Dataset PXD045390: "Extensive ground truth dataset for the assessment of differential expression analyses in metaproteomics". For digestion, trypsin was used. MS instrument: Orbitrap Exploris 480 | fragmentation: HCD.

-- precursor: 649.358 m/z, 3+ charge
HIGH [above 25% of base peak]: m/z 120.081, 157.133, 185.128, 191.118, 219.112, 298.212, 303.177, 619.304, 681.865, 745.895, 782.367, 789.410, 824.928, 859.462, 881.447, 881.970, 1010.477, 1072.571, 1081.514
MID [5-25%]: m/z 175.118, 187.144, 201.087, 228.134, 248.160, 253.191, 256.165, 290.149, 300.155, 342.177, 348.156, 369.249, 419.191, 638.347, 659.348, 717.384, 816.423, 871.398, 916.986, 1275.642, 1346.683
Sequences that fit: {"IALASGASGLTVHPRPDQR": 0.50, "LALASGASGLTVHPRPDQR": 0.50}
The sequence fits with Ile and with Leu.
Observed mass: 1945.052 Da
Peak assignments, assuming the first: a2 at 157.133, y1 at 175.118, b2 at 185.128, int. ALA at 256.165, b3 at 298.212, y2 at 303.177, b4 at 369.249, y12++ at 681.865, y13++ at 717.384, y14++ at 745.895, y15++ at 789.410, y16-NH3++ at 816.423, y16++ at 824.928, y18++ at 916.986
Another precursor seems to contribute: AFAEVYGQADTK (2+, m/z 650.31): b2 at 219.112, y2 at 248.160, b3 at 290.149, b4 at 419.191, y6 at 619.304, y7 at 782.367, y9 at 1010.477, y10 at 1081.514